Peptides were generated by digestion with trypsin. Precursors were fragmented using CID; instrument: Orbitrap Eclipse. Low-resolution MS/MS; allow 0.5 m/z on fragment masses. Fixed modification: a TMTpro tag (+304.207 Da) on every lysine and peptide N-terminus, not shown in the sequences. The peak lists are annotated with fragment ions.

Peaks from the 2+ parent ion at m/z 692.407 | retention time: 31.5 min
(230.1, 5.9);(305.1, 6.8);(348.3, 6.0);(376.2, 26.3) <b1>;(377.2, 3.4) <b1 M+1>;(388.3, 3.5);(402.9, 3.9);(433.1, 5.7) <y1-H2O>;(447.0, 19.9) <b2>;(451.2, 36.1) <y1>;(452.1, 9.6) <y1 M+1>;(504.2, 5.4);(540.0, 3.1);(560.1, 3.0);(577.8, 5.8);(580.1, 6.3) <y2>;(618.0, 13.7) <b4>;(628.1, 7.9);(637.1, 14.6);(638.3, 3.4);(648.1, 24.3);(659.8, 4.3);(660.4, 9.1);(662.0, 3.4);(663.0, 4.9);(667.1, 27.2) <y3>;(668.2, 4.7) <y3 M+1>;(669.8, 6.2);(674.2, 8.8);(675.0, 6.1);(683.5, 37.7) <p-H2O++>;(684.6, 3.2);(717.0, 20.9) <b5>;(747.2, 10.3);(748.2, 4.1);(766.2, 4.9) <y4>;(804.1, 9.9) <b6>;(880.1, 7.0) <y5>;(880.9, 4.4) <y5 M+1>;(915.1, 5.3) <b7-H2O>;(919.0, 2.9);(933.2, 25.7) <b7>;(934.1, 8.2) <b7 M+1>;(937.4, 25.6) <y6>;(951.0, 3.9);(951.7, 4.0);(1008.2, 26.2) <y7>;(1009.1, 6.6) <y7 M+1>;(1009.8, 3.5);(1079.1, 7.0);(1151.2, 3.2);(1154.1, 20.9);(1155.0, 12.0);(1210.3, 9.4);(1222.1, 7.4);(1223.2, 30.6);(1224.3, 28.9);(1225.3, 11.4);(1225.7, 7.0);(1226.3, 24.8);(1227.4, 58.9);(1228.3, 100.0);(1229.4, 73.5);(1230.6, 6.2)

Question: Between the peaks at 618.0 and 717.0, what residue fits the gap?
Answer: A residue mass of 99.1, that of valine (V), matches the observed gap of 99.0.

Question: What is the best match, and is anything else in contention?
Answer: AAGNVSEK
How sure: confident, 99%

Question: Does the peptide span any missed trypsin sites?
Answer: Zero.

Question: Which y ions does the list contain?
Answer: y1, y2, y3, y4, y5, y6 and y7.

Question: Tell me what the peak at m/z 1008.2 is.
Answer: mz=1008.2; ion=y7; description=the last 7 residues (AGNVSEK), charge 1+

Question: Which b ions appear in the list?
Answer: b1, b2, b4, b5, b6 and b7.